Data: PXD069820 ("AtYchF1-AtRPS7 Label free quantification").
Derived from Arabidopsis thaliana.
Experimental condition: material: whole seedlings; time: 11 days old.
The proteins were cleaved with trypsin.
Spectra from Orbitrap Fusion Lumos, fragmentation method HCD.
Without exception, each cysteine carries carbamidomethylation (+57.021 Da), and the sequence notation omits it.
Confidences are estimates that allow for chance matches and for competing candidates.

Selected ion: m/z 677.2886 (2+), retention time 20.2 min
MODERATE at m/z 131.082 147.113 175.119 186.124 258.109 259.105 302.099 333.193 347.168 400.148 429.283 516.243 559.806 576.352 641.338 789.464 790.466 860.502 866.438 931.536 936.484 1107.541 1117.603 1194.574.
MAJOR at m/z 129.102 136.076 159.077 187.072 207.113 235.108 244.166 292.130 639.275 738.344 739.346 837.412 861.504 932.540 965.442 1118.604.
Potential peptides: {"ADDSPEPSNYMK": "high, 90%"}
Modifications: none
Calculated monoisotopic mass: 1352.5554 Da
Mass error: +5.3 ppm
Intensity explained: 22%
Bonds covered: 5 of 11
Labelled peaks:
  129.102 y1-H2O
  136.076 Imm-Y
  147.113 y1
  159.077 a2
  187.072 b2
  302.099 b3
  739.346 y6
  965.442 y8
Looks chimeric with: SASGNVVVYEGDR, 2+, precursor 676.83. Ions: y1 175.119, y3 347.168, b6 516.243, y5 639.275, y6 738.344, y7 837.412, y8 936.484, y10 1107.541, y11 1194.574